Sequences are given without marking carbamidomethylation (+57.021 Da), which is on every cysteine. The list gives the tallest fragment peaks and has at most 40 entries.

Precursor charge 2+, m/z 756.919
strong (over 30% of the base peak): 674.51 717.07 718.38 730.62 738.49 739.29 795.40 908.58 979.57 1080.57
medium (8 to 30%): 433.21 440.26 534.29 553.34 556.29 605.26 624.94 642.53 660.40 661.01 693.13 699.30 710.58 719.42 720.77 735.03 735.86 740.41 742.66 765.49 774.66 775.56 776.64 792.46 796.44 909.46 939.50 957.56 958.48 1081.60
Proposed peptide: IIEEAPAAIATPAVF 0.90
Molecular formula: C71H113N15O21
Calculated monoisotopic mass: 1511.8235 Da
Share of listed intensity explained: 54%
Bond coverage: 5 of 14
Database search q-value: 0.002
Taxon: Mus musculus
Neutral mass: 1511.823 Da
Order taken from the database: I1-A5, P6-A8, P12-F15
Labelled peaks: 795.40 b8, 718.38 y7, 908.58 b9, 1080.57 b11, 979.57 b10, 719.42 y7 M+1, 957.56 y10, 433.21 y4, 534.29 y5, 909.46 b9 M+1, 1081.60 b11 M+1, 605.26 y6, 556.29 b5, 796.44 b8 M+1, 958.48 y10 M+1, 939.50 y10-18

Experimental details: Species: Mus musculus. Recorded for this sample: strain: Neuro2a; material: cells; treatment: biotin; extract: streptavidin pull-down, SDS-PAGE gel slice, in-gel trypsin digest; method: nanoLC C18, LTQ-Orbitrap Velos Pro, data-dependent CID. Proteins were subjected to digestion with trypsin. Fragment tolerance: 0.5 m/z.